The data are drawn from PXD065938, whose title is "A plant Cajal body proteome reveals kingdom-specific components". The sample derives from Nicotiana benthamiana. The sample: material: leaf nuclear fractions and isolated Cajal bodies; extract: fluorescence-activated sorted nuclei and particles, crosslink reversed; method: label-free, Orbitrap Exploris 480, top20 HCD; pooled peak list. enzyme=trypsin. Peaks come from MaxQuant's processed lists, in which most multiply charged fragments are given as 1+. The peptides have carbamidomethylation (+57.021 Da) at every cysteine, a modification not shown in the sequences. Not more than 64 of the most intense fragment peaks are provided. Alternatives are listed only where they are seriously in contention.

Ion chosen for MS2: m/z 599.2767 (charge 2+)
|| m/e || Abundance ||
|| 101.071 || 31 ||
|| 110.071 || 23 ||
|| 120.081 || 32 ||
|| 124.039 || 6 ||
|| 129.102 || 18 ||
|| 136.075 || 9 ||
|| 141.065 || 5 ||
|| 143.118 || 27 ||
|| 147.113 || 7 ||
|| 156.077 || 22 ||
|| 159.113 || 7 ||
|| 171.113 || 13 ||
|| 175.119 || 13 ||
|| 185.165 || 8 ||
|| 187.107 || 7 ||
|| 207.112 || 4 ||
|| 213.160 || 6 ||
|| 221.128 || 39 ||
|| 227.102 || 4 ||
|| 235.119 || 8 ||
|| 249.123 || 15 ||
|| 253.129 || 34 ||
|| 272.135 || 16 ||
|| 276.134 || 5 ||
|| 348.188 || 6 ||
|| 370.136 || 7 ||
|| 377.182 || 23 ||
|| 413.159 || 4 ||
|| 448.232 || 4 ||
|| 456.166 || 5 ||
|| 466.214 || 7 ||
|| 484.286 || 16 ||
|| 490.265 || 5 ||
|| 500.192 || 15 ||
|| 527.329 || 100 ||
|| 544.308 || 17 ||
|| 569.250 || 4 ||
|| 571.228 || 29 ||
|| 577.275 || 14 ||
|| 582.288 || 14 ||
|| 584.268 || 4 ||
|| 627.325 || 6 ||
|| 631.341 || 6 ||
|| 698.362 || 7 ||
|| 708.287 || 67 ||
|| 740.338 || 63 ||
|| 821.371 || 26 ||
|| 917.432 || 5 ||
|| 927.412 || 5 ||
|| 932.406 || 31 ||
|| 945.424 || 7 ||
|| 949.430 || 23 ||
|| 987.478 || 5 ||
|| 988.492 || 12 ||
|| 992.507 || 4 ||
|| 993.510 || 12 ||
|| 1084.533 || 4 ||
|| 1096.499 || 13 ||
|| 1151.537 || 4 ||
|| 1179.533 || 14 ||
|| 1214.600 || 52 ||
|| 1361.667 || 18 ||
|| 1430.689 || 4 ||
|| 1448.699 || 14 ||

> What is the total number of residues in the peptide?
Length: 10 residues.

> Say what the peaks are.
156.08 y1 +H, 253.13 y2 +P, 413.16 y3 +C, 500.19 y4 +S, 571.23 y5 +A, 708.29 y6 +H, 821.37 y7 +L, 949.43 y8 +Q, 1096.50 y9 +F, 249.12 b2 +TF, 377.18 b3 +Q, 490.27 b4 +L, 627.33 b5 +H, 698.36 b6 +A, 945.42 b8 +SC, 235.12 y2-H2O, 932.41 y8-NH3, 466.21 y8-H2O^2, 927.41 b8-H2O, 221.13 a2, 917.43 a8, 276.13 int. FQ, 456.17 int. HASC, 101.07 imm(Q), 110.07 imm(H), 120.08 imm(F)

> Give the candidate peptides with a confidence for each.
1. TFQLHASCPH: 99%

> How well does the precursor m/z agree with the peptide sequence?
Taking 599.2771 as the calculated m/z, the error equals -0.7 ppm.

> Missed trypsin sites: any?
It has none.